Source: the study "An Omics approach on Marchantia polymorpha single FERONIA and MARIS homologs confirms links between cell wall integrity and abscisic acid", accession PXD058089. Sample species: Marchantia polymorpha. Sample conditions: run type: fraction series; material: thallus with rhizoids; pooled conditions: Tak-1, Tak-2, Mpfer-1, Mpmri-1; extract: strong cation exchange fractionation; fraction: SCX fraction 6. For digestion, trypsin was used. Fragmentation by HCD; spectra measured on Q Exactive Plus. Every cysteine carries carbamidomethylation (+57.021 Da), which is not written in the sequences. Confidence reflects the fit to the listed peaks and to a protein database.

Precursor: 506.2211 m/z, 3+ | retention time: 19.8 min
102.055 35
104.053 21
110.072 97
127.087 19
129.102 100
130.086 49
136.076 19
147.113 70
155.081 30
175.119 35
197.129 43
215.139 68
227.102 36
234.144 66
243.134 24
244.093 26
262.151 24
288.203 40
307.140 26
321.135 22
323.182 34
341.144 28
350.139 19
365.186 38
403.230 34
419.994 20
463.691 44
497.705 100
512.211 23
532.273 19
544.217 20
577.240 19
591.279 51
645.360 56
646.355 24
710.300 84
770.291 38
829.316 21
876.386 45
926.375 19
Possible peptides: {"PGGEYHGNNPEMSK": "99%"}
Modified residues: none
Chemical formula: C63H93N19O23S
Calculated mass: 1515.6412 Da
Mass error: +0.2 ppm
Intensity explained: 57%
From protein: glutamate synthase (ferredoxin) (AXG93_3217s1470, A0A176VWF3)
Protein's organism: Marchantia polymorpha
Order not shown by the fragments: G3-E4, Y5-H6, G7-N9, P10-E11
Peaks accounted for:
mz,ion
102.055,Imm-E
104.053,Imm-M
110.072,Imm-H
127.087,a2
129.102,y1-18
130.086,y1-17
136.076,Imm-Y
147.113,y1
155.081,b2
227.102,int PE
234.144,y2
244.093,int GGE
321.135,b6^2
341.144,b4
365.186,y3
463.691,b9^2
591.279,y5
710.300,y13^2
876.386,y8
926.375,b9